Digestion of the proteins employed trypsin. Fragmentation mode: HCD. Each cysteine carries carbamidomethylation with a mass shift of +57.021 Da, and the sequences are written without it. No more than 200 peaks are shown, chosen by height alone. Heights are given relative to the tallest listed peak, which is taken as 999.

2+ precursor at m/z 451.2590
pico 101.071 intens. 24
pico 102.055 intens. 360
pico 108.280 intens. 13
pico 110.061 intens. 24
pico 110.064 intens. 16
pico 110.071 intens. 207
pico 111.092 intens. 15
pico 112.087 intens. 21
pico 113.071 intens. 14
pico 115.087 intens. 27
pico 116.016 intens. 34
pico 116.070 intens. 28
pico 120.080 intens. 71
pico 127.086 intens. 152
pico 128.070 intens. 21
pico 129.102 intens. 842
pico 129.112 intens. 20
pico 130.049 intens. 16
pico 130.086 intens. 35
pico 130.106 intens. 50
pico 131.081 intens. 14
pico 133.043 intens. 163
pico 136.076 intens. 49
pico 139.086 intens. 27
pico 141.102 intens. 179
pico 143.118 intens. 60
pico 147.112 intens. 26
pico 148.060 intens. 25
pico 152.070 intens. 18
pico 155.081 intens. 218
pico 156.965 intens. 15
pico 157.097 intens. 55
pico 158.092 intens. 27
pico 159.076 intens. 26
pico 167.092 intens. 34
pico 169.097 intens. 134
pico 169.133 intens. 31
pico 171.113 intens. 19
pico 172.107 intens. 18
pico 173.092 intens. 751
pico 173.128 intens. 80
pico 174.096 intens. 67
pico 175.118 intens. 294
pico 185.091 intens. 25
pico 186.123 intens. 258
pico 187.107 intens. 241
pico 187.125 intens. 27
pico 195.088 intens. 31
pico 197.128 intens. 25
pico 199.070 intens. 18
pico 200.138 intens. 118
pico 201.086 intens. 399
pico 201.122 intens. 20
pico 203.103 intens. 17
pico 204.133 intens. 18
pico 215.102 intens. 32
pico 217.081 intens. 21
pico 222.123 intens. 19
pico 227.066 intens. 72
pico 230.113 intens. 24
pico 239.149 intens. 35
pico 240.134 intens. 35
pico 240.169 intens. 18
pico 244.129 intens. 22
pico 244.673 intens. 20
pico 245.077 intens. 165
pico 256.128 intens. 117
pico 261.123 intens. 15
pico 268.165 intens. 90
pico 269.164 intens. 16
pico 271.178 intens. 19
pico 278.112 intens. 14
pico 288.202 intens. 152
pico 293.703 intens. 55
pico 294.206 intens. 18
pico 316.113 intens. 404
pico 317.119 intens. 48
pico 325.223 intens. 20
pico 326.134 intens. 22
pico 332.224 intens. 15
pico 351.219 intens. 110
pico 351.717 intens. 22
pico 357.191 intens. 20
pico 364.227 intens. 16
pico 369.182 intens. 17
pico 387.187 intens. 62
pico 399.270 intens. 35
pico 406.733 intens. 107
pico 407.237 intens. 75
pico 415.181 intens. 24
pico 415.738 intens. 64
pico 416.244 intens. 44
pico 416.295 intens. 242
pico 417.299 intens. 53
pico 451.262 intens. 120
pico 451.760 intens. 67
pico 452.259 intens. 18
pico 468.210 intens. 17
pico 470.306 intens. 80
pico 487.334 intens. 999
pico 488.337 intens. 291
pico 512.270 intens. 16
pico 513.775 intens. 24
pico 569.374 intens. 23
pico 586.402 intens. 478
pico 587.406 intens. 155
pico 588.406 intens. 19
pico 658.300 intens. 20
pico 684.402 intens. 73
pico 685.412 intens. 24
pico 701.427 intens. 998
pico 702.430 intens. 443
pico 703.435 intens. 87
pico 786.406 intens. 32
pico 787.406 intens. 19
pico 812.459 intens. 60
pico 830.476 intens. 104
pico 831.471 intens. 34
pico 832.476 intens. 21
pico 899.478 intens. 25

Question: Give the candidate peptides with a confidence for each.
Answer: AEDVAKLR
ID confidence: very high

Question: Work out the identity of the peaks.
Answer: 102.06: immonium E | 112.09: immonium R-NH3 | 129.11: immonium R | 143.12: internal VA-CO | 158.09: y1-NH3 | 171.11: internal VA | 173.09: a2 | 174.10: a2 M+1 | 175.12: y1 | 187.11: internal DV-CO | 200.14: internal AK | 201.09: b2 | 215.10: internal DV | 217.08: internal ED-CO | 227.07: internal ED-H2O | 245.08: internal ED | 271.18: y2-NH3 | 288.20: y2 | 293.70: y5++ | 294.21: y5++ M+1 | 316.11: b3 | 317.12: b3 M+1 | 351.22: y6++ | 387.19: a4 | 399.27: y3-NH3 | 406.73: y7-H2O++ | 407.24: y7-H2O++ M+1 | 415.18: b4 | 415.74: y7++ | 416.24: y7++ M+1 | 416.30: y3 | 417.30: y3 M+1 | 468.21: b5-H2O | 470.31: y4-NH3 | 487.33: y4 | 488.34: y4 M+1 | 569.37: y5-NH3 | 586.40: y5 | 587.41: y5 M+1 | 588.41: y5 M+2 | 684.40: y6-NH3 | 701.43: y6 | 702.43: y6 M+1 | 703.44: y6 M+2 | 812.46: y7-H2O | 830.48: y7

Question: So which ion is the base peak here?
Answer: m/z 487.334: y4, the last 4 residues (AKLR), charge 1+.